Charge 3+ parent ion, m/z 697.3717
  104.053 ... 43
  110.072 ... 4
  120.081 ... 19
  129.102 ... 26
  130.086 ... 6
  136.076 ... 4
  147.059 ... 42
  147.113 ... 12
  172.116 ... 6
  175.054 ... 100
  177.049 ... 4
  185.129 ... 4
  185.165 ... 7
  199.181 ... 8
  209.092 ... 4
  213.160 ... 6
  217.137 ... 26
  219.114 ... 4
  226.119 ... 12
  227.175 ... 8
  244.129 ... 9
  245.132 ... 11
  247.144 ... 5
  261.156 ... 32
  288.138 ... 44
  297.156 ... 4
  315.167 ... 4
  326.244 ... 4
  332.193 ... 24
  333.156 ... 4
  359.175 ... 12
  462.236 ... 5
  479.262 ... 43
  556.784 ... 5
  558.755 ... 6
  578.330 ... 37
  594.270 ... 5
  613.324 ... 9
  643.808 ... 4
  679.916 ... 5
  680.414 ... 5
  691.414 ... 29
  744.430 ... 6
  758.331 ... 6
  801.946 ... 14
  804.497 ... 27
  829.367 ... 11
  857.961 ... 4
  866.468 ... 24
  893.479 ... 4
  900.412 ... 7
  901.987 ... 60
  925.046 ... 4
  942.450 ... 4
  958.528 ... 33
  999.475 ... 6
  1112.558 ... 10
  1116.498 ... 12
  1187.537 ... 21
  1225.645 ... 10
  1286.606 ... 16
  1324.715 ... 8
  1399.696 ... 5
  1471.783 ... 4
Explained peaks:
104.053,Imm-M
120.081,Imm-F
129.102,y1-18
130.086,y1-17
147.059,a1
147.113,y1
175.054,b1
185.129,int. LA
185.165,int. VL-28
199.181,int. LL-28
213.160,int. VL
219.114,int. FA
227.175,int. LL
244.129,y2-17
247.144,int. VF
261.156,y2
288.138,b2
315.167,y3-17
326.244,int. VLL
332.193,y3
333.156,int. FAN
359.175,b3
462.236,y4-17
479.262,y4
558.755,b9^2+
578.330,y5
594.270,b10^2+
643.808,b11^2+
679.916,y12^2+
680.414,y12^2+ isotope
691.414,y6
744.430,y13^2+
801.946,y14^2+
804.497,y7
857.961,y15-17^2+
866.468,y15^2+
893.479,y16-17^2+
901.987,y16^2+
958.528,y17^2+
1116.498,b9
1187.537,b10
1286.606,b11
1399.696,b12
Peptide: (+43.01)-MLAEDELRDAVLLVFANK
How sure: very strong, 99%
PTMs: carbamylation on the N-terminus | Share of listed intensity explained: 83% | Residues whose order the peaks leave open: L7-D9

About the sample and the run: Sample from Homo sapiens. The sample: material: cell line; strain: SNU119. The digest was prepared with trypsin. Precursors were fragmented using HCD.